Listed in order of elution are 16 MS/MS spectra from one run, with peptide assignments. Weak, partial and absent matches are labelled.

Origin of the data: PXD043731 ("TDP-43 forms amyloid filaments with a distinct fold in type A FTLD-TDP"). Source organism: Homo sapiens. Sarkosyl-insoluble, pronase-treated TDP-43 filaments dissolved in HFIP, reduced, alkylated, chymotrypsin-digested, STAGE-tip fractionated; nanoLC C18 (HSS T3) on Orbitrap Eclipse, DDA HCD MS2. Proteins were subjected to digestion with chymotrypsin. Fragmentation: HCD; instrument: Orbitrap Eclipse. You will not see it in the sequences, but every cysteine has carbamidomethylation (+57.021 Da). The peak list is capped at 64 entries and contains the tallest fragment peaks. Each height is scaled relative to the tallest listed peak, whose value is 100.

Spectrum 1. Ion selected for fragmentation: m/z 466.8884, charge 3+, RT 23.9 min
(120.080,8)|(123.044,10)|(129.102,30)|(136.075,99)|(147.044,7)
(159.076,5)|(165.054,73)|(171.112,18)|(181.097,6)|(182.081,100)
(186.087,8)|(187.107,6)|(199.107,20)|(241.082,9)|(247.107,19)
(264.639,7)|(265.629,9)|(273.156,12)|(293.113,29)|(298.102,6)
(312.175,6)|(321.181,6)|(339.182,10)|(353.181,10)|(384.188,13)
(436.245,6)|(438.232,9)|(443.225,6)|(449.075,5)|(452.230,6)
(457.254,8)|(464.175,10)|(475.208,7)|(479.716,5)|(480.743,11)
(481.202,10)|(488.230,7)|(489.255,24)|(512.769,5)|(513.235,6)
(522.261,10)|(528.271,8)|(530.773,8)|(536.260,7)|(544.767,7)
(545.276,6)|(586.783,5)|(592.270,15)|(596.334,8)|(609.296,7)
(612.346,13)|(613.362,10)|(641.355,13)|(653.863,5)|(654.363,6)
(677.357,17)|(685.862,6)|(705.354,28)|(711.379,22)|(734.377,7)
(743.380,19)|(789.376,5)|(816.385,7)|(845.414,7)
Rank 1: RCM(+15.99)KIPTGQEY - 0.99
Modifications: oxidation on M3 | Taxon: Homo sapiens | Peptide ends: one end was not made by the enzyme | Stretches of unproven order: R1-C2, P6-T7
Fragment ions: imm(Y) 136.08; b2++ 159.08; y1 182.08; y2-H2O 293.11; b5++ 353.18; int PTGQ 384.19; b7-H2O++ 443.23; b7++ 452.23; b3 464.18; b8++ 480.74; b4-CH4SO 528.27; b9-NH3++ 536.26; b9++ 544.77; b4 592.27; b10++ 609.30; b5-CH4SO 641.36; a5 677.36; b5 705.35; y7-H2O 789.38

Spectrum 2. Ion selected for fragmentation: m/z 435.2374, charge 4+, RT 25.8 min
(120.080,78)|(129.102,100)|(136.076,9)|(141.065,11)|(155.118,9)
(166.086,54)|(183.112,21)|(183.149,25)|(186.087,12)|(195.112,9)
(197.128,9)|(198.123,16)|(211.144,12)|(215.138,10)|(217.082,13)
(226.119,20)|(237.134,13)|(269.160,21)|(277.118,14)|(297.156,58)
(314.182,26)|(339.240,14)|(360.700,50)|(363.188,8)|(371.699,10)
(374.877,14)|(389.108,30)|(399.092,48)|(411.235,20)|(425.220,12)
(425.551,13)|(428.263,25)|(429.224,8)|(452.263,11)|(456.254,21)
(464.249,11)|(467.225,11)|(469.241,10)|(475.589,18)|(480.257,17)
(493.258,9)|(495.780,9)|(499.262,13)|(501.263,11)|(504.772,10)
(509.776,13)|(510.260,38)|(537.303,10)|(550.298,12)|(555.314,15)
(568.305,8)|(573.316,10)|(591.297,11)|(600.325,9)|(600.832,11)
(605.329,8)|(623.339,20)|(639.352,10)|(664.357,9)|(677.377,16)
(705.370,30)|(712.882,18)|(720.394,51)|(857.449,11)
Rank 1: KANPQDKVHPIKSEF - 0.99
Modifications: none | Taxon: Homo sapiens | Peptide ends: one end was not made by the enzyme | Stretches of unproven order: K1-N3, D6-V8, K12-E14
Fragment ions: imm(F) 120.08; y1 166.09; b2-NH3 183.11; int PI-CO 183.15; int AN 186.09; int PQ-CO 198.12; int PI 211.14; int SE 217.08; int PQ 226.12; int VH 237.13; y2-H2O 277.12; b3-NH3 297.16; b3 314.18; int PIK 339.24; y6++ 360.70; b4 411.24; y7++ 429.22; int PQDK 469.24; y12+++ 475.59; int DKVH 480.26; b9-NH3++ 501.26; b9++ 509.78; y4 510.26; int PIKSE 555.31; int PQDKV 568.31; y10++ 600.33; y10++ isotope 600.83; y5-H2O 605.33; y5 623.34; y11++ 664.36; int PQDKVH 705.37; y12++ 712.88; y6 720.39; y7 857.45

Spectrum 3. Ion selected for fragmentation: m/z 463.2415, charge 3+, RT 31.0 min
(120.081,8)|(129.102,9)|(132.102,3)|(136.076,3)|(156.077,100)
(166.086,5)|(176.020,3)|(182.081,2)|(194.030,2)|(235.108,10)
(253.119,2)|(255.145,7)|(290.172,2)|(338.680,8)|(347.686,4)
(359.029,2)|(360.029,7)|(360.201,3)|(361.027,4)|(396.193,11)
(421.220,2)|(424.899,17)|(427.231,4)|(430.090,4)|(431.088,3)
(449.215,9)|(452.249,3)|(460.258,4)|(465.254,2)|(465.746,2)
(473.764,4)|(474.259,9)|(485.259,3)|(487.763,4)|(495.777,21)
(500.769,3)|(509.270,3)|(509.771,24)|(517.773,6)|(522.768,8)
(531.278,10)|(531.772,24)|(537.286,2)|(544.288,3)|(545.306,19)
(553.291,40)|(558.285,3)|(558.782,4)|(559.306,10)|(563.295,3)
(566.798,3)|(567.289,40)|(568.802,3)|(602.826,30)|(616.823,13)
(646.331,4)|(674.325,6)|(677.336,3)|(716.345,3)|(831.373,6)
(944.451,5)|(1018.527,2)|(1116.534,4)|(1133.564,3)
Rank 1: DFRTRDGLTAVH - 0.99
Modifications: none | Taxon: Homo sapiens | Peptide ends: one end was not made by the enzyme | Stretches of unproven order: F2-R3, T4-R5, G7-L8
Fragment ions: imm(F) 120.08; y1 156.08; a2 235.11; y2 255.15; b5++ 338.68; b6++ 396.19; y11+++ 424.90; y4 427.23; y9++ 485.26; b9-H2O++ 522.77; b9++ 531.77; b10-H2O++ 558.29; b10-H2O++ isotope 558.78; b10++ 567.29; b11++ 616.82; b7-NH3 831.37; b8-NH3 944.45; b10-NH3 1116.53; b10 1133.56

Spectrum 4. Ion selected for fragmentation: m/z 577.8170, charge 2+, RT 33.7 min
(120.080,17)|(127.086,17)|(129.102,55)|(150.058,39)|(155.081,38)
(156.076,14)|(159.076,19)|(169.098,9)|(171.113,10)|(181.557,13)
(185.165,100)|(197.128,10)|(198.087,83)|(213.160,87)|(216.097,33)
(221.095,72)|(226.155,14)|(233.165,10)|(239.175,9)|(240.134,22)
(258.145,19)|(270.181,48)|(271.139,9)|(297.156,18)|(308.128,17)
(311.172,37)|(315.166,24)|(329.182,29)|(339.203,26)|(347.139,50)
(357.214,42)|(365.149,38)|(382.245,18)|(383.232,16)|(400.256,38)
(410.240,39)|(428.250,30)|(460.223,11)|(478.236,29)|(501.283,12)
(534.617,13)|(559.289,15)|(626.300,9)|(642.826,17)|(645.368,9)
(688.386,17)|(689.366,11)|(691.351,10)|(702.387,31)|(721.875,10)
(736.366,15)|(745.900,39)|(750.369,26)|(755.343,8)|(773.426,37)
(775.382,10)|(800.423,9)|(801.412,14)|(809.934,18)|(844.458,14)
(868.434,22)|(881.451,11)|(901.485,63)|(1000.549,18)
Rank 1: GPVGAAGATGARGL - 0.90
Modifications: none | Taxon: Homo sapiens | Peptide ends: one end was not made by the enzyme | Stretches of unproven order: G1-P2, A8-L14
Fragment ions: a2 127.09; b2 155.08; y2-H2O 171.11; a3 226.16; b4 311.17; y7 645.37; y8 702.39; y9 773.43; y10 844.46; y11 901.49; y12 1000.55

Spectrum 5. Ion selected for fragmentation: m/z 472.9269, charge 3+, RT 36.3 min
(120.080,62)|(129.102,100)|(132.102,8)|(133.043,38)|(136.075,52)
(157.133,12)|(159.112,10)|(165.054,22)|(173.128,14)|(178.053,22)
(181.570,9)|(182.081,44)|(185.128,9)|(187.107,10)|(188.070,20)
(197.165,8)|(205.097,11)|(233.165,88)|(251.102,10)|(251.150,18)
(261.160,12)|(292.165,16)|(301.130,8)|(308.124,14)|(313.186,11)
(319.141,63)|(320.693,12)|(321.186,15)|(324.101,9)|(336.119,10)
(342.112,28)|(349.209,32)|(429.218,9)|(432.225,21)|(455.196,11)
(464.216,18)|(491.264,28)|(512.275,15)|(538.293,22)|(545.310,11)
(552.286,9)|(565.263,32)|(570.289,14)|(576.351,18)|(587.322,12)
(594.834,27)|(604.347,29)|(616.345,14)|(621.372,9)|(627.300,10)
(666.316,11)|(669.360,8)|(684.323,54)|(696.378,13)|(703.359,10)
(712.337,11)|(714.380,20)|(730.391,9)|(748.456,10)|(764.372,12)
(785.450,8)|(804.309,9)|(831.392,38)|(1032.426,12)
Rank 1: QKKSDVNAIIHY selected as M+1 - 0.99
Modifications: none | Taxon: Homo sapiens | Stretches of unproven order: Q1-D5
Fragment ions: b2-H2O++ 120.08; imm(Y) 136.08; y1 182.08; y2-H2O 301.13; y2 319.14; y3 432.23; y4 545.31; b5-NH3 570.29; b5 587.32; y5 616.35; b6-NH3 669.36; y6 730.39

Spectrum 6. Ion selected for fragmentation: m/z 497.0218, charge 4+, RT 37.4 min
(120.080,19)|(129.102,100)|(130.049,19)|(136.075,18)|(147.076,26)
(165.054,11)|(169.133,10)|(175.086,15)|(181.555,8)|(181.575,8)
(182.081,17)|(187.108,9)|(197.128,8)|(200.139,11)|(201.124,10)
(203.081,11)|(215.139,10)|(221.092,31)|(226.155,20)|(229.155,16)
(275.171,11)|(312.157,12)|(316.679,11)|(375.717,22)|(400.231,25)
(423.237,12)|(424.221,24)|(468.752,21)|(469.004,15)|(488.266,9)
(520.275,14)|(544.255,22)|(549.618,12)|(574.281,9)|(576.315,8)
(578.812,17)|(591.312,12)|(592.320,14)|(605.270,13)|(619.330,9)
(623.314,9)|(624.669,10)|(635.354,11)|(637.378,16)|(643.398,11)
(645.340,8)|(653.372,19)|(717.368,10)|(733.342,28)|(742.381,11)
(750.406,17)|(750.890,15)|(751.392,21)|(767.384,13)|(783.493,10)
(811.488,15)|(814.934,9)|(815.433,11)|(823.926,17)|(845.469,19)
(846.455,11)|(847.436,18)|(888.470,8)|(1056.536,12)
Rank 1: LPKLDELRDEGKASSAKQ - 0.99
Modifications: none | Taxon: Homo sapiens | Peptide ends: one end was not made by the enzyme | Stretches of unproven order: D5-E6, L7-K12, S14-A16
Fragment ions: y1-NH3 130.05; y1 147.08; y2 275.17; y17++++ 468.75; y17++++ isotope 469.00; y5 520.28; y15+++ 549.62; y6-NH3 574.28; y6 591.31; y16+++ 592.32; y17+++ 624.67; y12++ 645.34; y14++ 767.38; y15++ 823.93; b16-NH3++ 847.44

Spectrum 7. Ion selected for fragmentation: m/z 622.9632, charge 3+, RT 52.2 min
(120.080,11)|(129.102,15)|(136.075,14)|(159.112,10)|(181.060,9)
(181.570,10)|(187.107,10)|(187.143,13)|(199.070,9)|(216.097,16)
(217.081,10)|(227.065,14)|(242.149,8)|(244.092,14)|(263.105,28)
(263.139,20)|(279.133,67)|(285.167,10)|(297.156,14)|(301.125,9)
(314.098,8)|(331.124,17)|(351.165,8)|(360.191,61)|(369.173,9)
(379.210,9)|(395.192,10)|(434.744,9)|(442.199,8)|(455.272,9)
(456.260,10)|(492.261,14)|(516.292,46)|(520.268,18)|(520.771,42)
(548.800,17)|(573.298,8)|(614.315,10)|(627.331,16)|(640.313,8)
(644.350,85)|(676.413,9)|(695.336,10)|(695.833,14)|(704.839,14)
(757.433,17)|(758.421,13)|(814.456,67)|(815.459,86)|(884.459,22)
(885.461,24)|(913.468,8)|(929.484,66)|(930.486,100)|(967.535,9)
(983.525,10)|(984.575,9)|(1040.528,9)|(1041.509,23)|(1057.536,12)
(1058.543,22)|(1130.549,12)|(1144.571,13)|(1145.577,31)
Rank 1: EDTIEDKLDTKHYPY - 0.50; or something unlisted - 0.50
Fragment ions: imm(Y) 136.08; a2 217.08; b2-H2O 227.07; y2 279.13; y3 442.20; y10++ 640.31; y11-H2O++ 695.83; y11++ 704.84

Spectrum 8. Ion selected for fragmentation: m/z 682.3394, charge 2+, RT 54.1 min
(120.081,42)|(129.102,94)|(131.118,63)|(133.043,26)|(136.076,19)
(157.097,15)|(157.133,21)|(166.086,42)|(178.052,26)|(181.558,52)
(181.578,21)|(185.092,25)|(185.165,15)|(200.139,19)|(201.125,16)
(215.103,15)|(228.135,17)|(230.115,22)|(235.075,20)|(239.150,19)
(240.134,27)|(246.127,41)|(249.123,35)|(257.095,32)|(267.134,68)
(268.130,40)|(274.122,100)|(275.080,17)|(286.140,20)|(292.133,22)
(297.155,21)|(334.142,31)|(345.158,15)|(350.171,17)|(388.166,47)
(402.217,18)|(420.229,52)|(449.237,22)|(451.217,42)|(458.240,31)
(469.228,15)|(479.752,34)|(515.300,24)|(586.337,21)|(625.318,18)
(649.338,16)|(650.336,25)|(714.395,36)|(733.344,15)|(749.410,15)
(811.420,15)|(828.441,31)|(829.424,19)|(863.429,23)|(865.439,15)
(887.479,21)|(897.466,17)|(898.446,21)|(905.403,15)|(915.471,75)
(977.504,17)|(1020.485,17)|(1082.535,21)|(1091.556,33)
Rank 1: LCNIDVTQKCL - 0.99
Modifications: only the fixed ones | Taxon: Homo sapiens | Peptide ends: one end was not made by the enzyme | Stretches of unproven order: L1-C2, D5-V6, T7-Q8, C10-L11
Fragment ions: imm(C(cam)) 133.04; a2 246.13; b2 274.12; y2 292.13; b3 388.17; y3-H2O 402.22; y3 420.23; y8-H2O++ 479.75; y5 649.34; y7 863.43

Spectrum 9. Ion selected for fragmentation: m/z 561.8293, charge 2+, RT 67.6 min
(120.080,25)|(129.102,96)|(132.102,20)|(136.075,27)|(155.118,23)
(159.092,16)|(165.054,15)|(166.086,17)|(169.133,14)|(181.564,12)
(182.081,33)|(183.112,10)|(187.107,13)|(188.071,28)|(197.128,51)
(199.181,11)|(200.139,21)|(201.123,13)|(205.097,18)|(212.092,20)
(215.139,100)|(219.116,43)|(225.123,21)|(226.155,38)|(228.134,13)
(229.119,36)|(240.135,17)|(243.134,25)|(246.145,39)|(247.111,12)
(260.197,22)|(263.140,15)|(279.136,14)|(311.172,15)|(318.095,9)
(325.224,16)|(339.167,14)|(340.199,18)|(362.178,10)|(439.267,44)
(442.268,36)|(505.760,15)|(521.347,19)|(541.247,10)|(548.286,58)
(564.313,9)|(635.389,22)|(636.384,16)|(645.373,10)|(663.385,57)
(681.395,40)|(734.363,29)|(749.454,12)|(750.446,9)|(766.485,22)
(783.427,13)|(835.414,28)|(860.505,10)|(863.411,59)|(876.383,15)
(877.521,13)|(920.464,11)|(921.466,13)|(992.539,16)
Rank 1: EINPKVPVNL - 0.99
Modifications: none | Taxon: Homo sapiens | Peptide ends: one end was not made by the enzyme | Stretches of unproven order: E1-I2, P4-V6, P7-V8
Fragment ions: y1 132.10; a2 215.14; b2-H2O 225.12; y2-H2O 228.13; y2-NH3 229.12; b2 243.13; y2 246.15; int PVN 311.17; int PKV 325.22; b3-H2O 339.17; int NPK 340.20; b8++ 439.27; y4 442.27; int PKVPV 521.35; b5-H2O 564.31; int PKVPVN 635.39; b6-H2O 663.39; b6 681.40; y7-NH3 749.45; y7 766.49; b8 877.52

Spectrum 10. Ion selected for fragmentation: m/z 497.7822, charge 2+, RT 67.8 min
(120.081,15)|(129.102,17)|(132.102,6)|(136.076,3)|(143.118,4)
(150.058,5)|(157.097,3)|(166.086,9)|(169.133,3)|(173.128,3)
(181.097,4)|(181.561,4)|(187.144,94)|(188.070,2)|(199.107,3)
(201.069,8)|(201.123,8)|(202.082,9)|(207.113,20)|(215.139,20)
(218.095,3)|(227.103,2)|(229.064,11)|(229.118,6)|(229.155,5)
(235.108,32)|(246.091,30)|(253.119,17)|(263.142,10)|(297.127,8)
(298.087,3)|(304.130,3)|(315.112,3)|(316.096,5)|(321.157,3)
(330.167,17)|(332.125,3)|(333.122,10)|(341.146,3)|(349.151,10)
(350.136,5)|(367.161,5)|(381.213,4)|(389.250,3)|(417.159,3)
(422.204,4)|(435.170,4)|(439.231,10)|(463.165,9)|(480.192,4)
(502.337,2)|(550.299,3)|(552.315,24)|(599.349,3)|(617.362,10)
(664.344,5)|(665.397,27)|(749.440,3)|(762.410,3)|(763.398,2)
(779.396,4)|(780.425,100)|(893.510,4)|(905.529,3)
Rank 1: TLDIITRY - 0.99
Modifications: none | Taxon: Homo sapiens | Peptide ends: one end was not made by the enzyme | Stretches of unproven order: T6-Y8
Fragment ions: imm(Y) 136.08; a2 187.14; int LD-CO 201.12; b2 215.14; int LD 229.12; y2-NH3 321.16; b3 330.17; y3-NH3 422.20; y3 439.23; y4 552.32; y5 665.40; y6-H2O 762.41; y6-NH3 763.40; y6 780.43; y7 893.51

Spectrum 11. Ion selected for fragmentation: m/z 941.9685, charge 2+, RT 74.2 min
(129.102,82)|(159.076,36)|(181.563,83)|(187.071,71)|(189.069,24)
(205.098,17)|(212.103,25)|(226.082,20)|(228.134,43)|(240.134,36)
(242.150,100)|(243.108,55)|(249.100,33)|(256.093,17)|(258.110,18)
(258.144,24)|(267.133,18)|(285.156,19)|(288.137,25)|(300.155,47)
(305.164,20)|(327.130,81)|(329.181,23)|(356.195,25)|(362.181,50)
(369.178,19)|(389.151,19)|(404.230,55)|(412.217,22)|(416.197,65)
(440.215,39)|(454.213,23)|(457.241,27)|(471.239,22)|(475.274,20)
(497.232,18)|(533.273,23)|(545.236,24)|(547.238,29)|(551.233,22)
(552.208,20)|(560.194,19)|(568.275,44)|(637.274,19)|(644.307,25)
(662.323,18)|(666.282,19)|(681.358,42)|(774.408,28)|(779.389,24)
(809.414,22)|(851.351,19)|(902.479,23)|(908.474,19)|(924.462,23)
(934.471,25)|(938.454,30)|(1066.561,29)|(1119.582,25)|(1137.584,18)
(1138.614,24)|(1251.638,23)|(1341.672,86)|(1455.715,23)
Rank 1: DAIQNPNDIQLQEKAW - 0.90; or PNDIQLQEKAWNAVCP - 0.05
Modifications: none | Taxon: Homo sapiens | Peptide ends: one end was not made by the enzyme | Stretches of unproven order: D1-A2, P6-I9, L11-Q12, K14-A15
Fragment ions, taking the likeliest candidate: a2 159.08; b2 187.07; y1 205.10; b3 300.16; int PND 327.13; int EKA 329.18; int IQN 356.20; y3 404.23; int PNDI 440.22; int QEKA 457.24; y4 533.27; int PNDIQ 568.28; y5-NH3 644.31; int PNDIQL 681.36; y6 774.41; b8-NH3 851.35; y7 902.48; y11 1341.67; y12 1455.72

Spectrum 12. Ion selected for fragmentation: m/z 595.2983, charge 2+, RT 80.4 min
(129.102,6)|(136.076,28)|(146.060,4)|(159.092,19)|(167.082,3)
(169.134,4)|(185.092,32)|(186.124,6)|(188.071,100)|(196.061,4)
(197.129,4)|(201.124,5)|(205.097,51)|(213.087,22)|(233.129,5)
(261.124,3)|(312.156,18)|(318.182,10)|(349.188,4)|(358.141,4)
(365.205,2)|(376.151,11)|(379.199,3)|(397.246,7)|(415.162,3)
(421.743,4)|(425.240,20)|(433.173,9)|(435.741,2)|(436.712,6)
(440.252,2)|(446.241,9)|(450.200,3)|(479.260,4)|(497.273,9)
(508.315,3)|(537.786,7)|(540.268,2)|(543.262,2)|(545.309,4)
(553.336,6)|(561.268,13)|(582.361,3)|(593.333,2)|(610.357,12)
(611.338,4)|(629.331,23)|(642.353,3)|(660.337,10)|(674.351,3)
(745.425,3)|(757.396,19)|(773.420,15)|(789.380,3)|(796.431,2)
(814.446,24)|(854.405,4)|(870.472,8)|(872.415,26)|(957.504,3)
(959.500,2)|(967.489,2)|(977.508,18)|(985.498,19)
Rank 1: DPYGKPVDIW - 0.50; or DPYGKPVDLW - 0.50
Fragment ions, taking the likeliest candidate: imm(Y) 136.08; imm(W) 159.09; int PV-CO 169.13; a2 185.09; int GK 186.12; int PV 197.13; y1 205.10; b2 213.09; int PY-CO 233.13; int PY 261.12; int PVD 312.16; y2 318.18; int YGK 349.19; b3-H2O 358.14; b3 376.15; b7++ 379.20; b4-H2O 415.16; int PVDI 425.24; b4 433.17; b8++ 436.71; int KPVD 440.25; int PYGK 446.24; y9++ 537.79; b5-H2O 543.26; b5 561.27; y5 629.33; b7 757.40; y7-H2O 796.43; y7 814.45; b8-H2O 854.41; b8 872.42; a9 957.50; y8-H2O 959.50; b9-H2O 967.49; y8 977.51; b9 985.50

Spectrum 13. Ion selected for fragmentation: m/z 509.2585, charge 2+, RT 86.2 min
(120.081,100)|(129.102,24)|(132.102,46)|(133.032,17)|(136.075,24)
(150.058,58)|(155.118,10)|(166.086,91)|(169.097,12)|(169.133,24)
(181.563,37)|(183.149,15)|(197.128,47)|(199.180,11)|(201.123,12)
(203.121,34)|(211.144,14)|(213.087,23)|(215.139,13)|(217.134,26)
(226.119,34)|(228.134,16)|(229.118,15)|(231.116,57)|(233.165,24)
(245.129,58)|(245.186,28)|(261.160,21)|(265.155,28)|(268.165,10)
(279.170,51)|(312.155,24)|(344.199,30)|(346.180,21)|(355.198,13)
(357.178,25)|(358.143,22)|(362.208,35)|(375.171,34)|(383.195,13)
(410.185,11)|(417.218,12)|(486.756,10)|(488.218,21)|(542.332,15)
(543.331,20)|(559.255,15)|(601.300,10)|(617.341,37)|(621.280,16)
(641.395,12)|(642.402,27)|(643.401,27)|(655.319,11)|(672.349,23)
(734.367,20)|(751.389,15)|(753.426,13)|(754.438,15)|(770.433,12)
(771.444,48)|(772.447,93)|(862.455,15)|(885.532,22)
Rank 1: LNEMIAPVM - 0.90
Modifications: none | Taxon: Homo sapiens | Peptide ends: one end was not made by the enzyme | Stretches of unproven order: L1-N2, P7-V8
Fragment ions: y1 150.06; b2 228.13; y2-H2O 231.12; y3 346.18; b3 357.18; y4 417.22; b4 488.22; b5 601.30; b6-NH3 655.32; b6 672.35; b7-H2O 751.39

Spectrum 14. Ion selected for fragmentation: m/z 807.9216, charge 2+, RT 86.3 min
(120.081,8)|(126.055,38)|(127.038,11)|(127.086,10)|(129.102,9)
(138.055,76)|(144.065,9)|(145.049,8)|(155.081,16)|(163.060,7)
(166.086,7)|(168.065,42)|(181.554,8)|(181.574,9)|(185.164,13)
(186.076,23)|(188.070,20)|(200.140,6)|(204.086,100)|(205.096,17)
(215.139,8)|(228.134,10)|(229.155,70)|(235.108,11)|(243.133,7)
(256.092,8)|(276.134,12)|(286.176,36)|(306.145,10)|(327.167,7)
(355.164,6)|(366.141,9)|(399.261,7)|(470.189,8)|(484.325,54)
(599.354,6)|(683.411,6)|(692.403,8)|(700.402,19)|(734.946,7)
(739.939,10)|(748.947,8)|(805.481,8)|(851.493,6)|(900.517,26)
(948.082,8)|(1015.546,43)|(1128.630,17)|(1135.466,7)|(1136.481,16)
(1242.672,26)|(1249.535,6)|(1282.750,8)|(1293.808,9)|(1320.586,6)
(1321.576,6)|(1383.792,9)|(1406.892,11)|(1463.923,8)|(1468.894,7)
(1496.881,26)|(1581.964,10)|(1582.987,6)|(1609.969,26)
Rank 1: EGSVNLDSITDPVLR - 0.99
Modifications: none | Taxon: Homo sapiens | Peptide ends: one end was not made by the enzyme | Stretches of unproven order: E1-V4, S8-I9, P12-R15
Fragment ions: b3-H2O 256.09; b4-H2O 355.16; b5-NH3 470.19; y4 484.33; y5 599.35; y6 700.40; y8 900.52; y9 1015.55; y10 1128.63; y11 1242.67

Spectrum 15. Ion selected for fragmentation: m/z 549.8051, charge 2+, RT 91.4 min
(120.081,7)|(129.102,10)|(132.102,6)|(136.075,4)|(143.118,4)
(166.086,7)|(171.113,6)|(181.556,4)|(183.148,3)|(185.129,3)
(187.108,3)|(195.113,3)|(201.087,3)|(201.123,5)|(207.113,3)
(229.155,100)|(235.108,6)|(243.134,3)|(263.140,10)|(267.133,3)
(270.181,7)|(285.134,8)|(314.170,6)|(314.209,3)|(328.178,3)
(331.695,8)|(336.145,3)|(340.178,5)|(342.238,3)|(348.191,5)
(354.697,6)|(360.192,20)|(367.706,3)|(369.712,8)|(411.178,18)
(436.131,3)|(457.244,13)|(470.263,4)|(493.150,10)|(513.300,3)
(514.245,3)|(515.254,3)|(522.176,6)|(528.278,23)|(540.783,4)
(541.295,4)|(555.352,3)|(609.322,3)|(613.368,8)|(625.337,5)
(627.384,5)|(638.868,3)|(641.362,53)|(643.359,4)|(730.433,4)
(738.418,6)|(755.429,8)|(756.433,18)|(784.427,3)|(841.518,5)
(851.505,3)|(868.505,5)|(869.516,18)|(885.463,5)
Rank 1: ERLEIPPPF selected as M+1 - 0.98
Modifications: none | Taxon: Homo sapiens | Stretches of unproven order: E1-E4
Fragment ions: imm(F) 120.08; y1 166.09; y2 263.14; y3 360.19; b6++ 369.71; y4 457.24; b4 528.28; a5 613.37; b5 641.36; b6 738.42

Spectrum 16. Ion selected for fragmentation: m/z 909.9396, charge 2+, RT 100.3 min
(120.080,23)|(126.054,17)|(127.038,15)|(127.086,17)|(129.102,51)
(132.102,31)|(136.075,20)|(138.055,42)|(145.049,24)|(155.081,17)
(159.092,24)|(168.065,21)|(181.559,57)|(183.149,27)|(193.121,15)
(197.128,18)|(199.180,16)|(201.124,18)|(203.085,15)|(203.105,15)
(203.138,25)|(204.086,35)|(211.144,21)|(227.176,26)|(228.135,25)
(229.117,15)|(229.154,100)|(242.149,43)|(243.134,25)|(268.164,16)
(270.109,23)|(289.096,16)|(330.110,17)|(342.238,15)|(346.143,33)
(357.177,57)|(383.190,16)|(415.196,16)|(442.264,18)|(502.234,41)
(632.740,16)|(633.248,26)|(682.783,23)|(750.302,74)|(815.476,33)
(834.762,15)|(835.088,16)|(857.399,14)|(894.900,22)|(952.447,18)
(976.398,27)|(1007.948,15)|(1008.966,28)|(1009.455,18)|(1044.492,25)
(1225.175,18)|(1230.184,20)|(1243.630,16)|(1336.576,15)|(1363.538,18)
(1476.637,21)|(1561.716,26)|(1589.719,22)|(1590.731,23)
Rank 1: NCRFGDPECQVILPL selected as M+1 - 0.99
Modifications: only the fixed ones | Taxon: Homo sapiens | Stretches of unproven order: N1-D6, P7-E8, C9-Q10
Fragment ions: imm(F) 120.08; y1 132.10; y2-H2O 211.14; y2 229.15; int GDP 270.11; y3 342.24; b10++ 632.74; b6 750.30; b8 976.40; b11 1363.54; b12 1476.64; a13 1561.72; b13 1589.72; b13 isotope 1590.73